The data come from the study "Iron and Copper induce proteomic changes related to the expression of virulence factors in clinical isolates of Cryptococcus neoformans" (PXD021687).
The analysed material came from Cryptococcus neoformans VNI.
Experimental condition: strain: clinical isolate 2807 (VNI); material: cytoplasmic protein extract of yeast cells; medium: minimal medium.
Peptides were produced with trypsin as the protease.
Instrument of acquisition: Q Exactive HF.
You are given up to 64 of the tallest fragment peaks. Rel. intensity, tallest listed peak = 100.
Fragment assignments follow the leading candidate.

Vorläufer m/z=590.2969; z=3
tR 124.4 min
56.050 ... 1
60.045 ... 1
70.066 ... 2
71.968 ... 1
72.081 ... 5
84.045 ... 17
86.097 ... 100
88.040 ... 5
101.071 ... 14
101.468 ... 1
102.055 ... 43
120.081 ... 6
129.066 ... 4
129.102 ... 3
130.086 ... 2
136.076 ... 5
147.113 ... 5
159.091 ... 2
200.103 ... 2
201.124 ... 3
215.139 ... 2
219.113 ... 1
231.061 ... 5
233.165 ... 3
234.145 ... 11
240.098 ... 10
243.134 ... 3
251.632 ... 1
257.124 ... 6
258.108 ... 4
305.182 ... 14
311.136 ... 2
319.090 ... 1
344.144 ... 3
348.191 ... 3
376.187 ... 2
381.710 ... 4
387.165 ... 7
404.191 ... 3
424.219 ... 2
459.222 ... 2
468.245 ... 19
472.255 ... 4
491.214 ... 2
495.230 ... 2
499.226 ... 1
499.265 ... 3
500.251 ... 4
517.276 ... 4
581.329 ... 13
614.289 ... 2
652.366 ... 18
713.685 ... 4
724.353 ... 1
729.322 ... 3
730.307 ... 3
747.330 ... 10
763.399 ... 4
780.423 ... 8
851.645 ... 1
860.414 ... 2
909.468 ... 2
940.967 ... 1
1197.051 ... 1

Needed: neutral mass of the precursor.
1767.869 Da, which is the difference m/z − 1.00728 multiplied by 3.

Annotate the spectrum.
Imm-L/I at 86.097, Imm-E at 102.055, y4 at 468.245, y6 at 652.366, Imm-E-H2O at 84.045, a1 at 101.071, y3 at 305.182, y5 at 581.329, y2 at 234.145, b6 at 747.330, b2-NH3 at 240.098, y7 at 780.423, b3-NH3 at 387.165, b2 at 257.124, Imm-F at 120.081, Imm-Y at 136.076, internal DD at 231.061, y1 at 147.113, Imm-D at 88.040, b4-NH3 at 500.251, internal EQ at 258.108, y7-NH3 at 763.399, y7-H2O++ at 381.710, b4 at 517.276, b6-H2O at 729.322, y1-H2O at 129.102, internal LE at 243.134, b3 at 404.191, b6-NH3 at 730.307, internal IDD at 344.144, internal ALY at 348.191, b4-H2O at 499.265, b7 at 860.414, internal FID at 376.187, internal QA at 200.103, internal LE-CO at 215.139, y8 at 909.468, internal FIDD at 491.214, b5-H2O at 614.289, y1-NH3 at 130.086, Imm-S at 60.045

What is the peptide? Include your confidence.
QQFIDDLEQALYASK [99%]

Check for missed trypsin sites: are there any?
Missed cleavages: none.

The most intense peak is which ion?
For m/z 86.097, the assignment is Imm-L/I: the immonium ion of leucine or isoleucine.